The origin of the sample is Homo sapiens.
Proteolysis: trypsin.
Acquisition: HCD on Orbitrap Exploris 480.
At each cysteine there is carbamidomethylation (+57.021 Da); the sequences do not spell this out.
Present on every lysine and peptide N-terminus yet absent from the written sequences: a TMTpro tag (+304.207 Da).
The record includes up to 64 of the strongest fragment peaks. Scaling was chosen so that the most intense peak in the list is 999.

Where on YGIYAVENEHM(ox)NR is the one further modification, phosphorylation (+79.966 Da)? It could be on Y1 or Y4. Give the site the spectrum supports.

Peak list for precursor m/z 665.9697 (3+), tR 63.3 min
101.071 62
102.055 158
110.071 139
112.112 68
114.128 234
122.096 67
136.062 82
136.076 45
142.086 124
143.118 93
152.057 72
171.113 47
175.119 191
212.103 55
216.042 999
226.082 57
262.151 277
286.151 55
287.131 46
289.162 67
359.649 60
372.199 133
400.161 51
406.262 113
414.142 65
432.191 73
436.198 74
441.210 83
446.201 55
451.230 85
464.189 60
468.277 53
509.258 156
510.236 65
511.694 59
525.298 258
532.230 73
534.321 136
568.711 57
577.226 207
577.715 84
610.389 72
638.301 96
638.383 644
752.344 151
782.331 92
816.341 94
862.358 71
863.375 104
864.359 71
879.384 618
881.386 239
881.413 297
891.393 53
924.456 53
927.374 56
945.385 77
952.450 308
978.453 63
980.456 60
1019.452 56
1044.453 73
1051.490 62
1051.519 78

Y4, not Y1, is consistent with b_1 at 468.277, b_2 at 525.298 and b_3 at 638.383. The modification sits at Y4, so the peptide is YGIY(ph)AVENEHM(ox)NR.

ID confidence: 0.99
Fragment assignments:
m/z 216.042: Y(ph) immonium
m/z 638.383: b_3
m/z 952.450: b_5
m/z 881.413: b_4
m/z 525.298: b_2
m/z 881.386: y_7-CH4SO
m/z 175.119: y_1
m/z 102.055: E immonium
m/z 509.258: y_4-CH4SO
m/z 752.344: y_6-CH4SO
m/z 110.071: H immonium
m/z 372.199: y_3-CH4SO
m/z 638.301: y_5-CH4SO
m/z 816.341: y_6
m/z 1051.519: b_6
m/z 945.385: y_7
m/z 436.198: y_3
m/z 1044.453: y_8
m/z 610.389: a_3
m/z 289.162: y_2
m/z 414.142: int(GIY(ph))
m/z 1051.490: y_9-CH4SO
m/z 464.189: y_7-H2O++
m/z 980.456: y_8-CH4SO
m/z 927.374: y_7-H2O
m/z 468.277: b_1
m/z 924.456: a_5
m/z 400.161: y_6-NH3++
m/z 287.131: y_4++
m/z 136.076: Y immonium